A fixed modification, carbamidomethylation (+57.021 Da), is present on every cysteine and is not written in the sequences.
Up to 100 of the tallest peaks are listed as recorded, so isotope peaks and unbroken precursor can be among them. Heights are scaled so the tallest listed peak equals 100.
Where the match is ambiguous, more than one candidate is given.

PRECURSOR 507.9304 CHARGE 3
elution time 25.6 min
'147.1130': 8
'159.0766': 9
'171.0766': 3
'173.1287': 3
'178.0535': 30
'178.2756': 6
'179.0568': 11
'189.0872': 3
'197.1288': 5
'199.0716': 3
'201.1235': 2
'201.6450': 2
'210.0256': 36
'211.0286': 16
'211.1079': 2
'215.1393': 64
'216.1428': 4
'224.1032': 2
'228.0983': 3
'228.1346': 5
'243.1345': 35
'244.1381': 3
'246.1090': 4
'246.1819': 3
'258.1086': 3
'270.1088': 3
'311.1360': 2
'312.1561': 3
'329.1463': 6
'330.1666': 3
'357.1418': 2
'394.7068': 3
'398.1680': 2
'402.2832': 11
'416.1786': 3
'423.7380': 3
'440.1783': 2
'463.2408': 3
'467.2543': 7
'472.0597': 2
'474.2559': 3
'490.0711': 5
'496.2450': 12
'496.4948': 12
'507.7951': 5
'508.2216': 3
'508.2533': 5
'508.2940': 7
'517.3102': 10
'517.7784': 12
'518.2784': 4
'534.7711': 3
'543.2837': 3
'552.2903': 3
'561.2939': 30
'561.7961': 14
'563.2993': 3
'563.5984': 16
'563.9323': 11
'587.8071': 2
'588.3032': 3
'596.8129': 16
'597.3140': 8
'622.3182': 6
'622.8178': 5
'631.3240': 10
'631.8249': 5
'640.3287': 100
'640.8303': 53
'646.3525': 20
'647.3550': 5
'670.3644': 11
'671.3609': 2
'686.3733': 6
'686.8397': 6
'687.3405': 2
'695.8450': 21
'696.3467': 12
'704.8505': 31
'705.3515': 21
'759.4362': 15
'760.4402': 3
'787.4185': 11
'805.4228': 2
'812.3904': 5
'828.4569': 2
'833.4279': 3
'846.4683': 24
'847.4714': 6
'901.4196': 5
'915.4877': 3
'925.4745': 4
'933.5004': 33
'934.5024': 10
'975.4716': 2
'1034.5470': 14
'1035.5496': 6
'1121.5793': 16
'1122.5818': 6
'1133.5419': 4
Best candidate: LESASTSSLEDRVK
Match probability: 0.99
Mods: none | Error: +0.8 ppm | Bond coverage: 13 of 13 | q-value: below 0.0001 | Order not shown by the fragments: none
Ion assignments:
| m/z | ion |
|---|---|
| 147.11 | y1 |
| 246.18 | y2 |
| 402.28 | y3 |
| 201.65 | y3++ |
| 517.31 | y4 |
| 646.35 | y5 |
| 759.44 | y6 |
| 846.47 | y7 |
| 423.74 | y7++ |
| 933.50 | y8 |
| 467.25 | y8++ |
| 1034.55 | y9 |
| 517.78 | y9++ |
| 1121.58 | y10 |
| 561.29 | y10++ |
| 596.81 | y11++ |
| 640.33 | y12++ |
| 704.85 | y13++ |
| 243.13 | b2 |
| 330.17 | b3 |
| 828.46 | y7-H2O |
| 915.49 | y8-H2O |
| 552.29 | y10-H2O++ |
| 587.81 | y11-H2O++ |
| 588.30 | y11-NH3++ |
| 631.32 | y12-H2O++ |
| 695.85 | y13-H2O++ |
| 312.16 | b3-H2O |
| 215.14 | a2 |
| 159.08 | internal SA |
| 171.08 | internal ST-H2O |
| 173.13 | internal SL-CO |
| 189.09 | internal ST |
| 201.12 | internal SL |
| 228.10 | internal SAS-H2O |
| 246.11 | internal SAS |
| 216.14 | a2 M+1 |
| 244.14 | b2 M+1 |
| 518.28 | y9++ M+1 |
| 561.80 | y10++ M+1 |
| 597.31 | y11++ M+1 |
| 631.82 | y12-H2O++ M+1 |
| 640.83 | y12++ M+1 |
| 647.36 | y5 M+1 |
| 696.35 | y13-H2O++ M+1 |
| 705.35 | y13++ M+1 |
| 760.44 | y6 M+1 |
| 847.47 | y7 M+1 |
| 934.50 | y8 M+1 |
| 1035.55 | y9 M+1 |
| 1122.58 | y10 M+1 |
Further peaks fit a co-eluting peptide: LARASGNYATVISHNPETK [z=4] - y4 474.26, b7 670.36, y7 812.39, b8 833.43, y8 925.47

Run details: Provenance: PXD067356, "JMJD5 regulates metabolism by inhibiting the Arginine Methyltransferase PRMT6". Organisms in this study: Homo sapiens and Mus musculus. Protein digestion was performed with trypsin. Measured on Orbitrap Fusion Lumos (HCD).